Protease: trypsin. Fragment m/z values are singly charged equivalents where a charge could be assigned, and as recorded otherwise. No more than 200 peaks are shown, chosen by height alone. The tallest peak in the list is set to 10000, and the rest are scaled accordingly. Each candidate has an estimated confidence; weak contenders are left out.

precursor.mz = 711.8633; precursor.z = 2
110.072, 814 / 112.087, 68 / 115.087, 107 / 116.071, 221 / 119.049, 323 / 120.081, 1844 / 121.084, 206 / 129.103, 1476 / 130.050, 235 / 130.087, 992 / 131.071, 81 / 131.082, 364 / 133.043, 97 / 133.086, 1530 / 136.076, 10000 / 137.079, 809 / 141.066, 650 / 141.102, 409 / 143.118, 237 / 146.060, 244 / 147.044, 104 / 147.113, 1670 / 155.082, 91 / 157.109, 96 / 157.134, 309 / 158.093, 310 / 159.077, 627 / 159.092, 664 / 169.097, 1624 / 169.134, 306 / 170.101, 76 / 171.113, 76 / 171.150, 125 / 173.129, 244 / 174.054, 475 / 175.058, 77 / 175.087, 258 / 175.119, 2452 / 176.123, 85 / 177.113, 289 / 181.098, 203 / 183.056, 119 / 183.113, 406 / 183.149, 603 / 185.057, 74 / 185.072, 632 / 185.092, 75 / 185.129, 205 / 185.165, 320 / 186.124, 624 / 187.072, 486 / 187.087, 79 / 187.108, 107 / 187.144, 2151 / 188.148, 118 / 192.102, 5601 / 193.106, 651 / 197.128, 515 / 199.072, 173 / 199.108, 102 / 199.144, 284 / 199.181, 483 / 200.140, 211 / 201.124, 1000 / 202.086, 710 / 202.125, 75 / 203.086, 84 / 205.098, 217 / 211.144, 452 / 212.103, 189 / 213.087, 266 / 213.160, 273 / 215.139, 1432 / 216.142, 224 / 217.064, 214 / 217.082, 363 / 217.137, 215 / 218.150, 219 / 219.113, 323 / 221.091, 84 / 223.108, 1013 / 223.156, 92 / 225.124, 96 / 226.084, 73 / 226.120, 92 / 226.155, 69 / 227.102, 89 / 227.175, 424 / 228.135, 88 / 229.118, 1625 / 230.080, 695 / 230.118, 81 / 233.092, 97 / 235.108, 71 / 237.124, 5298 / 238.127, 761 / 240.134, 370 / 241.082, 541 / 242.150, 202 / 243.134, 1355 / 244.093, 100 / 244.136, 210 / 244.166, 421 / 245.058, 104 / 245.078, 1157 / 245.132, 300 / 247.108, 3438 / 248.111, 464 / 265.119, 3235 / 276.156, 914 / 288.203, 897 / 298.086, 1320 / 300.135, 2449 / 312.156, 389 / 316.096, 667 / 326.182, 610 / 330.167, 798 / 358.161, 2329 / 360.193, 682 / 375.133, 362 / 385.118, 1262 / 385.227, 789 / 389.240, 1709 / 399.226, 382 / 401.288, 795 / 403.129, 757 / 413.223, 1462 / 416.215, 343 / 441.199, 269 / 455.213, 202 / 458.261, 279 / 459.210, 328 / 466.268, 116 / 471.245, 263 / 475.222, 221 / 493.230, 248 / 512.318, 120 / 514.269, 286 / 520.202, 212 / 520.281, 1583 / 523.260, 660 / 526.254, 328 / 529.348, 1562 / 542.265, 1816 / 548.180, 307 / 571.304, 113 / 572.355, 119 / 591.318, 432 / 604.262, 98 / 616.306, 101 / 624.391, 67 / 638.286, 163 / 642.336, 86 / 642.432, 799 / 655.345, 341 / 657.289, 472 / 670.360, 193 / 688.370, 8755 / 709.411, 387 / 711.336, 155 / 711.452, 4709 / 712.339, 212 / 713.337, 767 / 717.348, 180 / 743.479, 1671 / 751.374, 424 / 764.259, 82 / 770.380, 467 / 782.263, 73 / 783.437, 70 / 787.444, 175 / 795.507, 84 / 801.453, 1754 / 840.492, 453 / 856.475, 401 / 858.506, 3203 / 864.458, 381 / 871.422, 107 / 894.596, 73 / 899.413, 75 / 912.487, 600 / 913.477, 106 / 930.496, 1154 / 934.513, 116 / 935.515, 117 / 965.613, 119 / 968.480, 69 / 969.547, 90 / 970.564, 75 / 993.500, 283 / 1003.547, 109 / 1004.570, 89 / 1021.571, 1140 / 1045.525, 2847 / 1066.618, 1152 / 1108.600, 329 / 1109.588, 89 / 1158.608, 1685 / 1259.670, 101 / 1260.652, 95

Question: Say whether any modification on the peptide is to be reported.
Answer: None.

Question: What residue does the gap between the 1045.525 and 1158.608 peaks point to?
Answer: The gap comes to 113.083. The residue that fits is leucine or isoleucine (L/I), residue mass 113.084.

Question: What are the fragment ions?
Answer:
129.103 → y1-18
130.087 → y1-17
136.076 → Imm-Y
137.079 → Imm-Y 13C
141.102 → int PA-28
147.113 → y1
169.097 → int PA
170.101 → int PA 13C
183.149 → int LP-28
187.144 → int TL-28
188.148 → int TL-28 13C
197.128 → int TL-18
201.124 → int LD-28
202.125 → int LD-28 13C
203.086 → int AM
211.144 → int LP
215.139 → int TL
216.142 → int TL 13C
217.082 → int DE-28
217.137 → int ML-28
225.124 → int EL-18
229.118 → int LD
237.124 → a2
238.127 → a2 13C
243.134 → int EL
244.136 → int EL 13C
245.078 → int DE
245.132 → int ML
247.108 → b2-18
248.111 → b2-18 13C
265.119 → b2
276.156 → y2
312.156 → int TLD-18
330.167 → int TLD
358.161 → int LDE
360.193 → b3-18
389.240 → y3
413.223 → int LPAM
455.213 → int DELP
459.210 → int TLDE
471.245 → int LDEL
475.222 → b4-18
493.230 → b4
520.281 → y4
523.260 → y9^2
542.265 → int PAMLE
591.318 → y5
604.262 → b5-18
670.360 → y6-18
688.370 → y6
717.348 → b6-18
783.437 → y7-18
801.453 → y7
912.487 → y8-18
913.477 → y8-17
930.496 → y8
1045.525 → y9
1158.608 → y10

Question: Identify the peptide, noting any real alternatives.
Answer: YTLDELPAMLEK [high, 99%]

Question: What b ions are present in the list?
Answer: b2 and b4.

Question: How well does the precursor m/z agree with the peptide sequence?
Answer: theoretical_mz=711.8629; error=+0.6 ppm.

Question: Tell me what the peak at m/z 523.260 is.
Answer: The peak at m/z 523.260 comes from y9^2, that is, the last 9 residues (DELPAMLEK), charge 2+.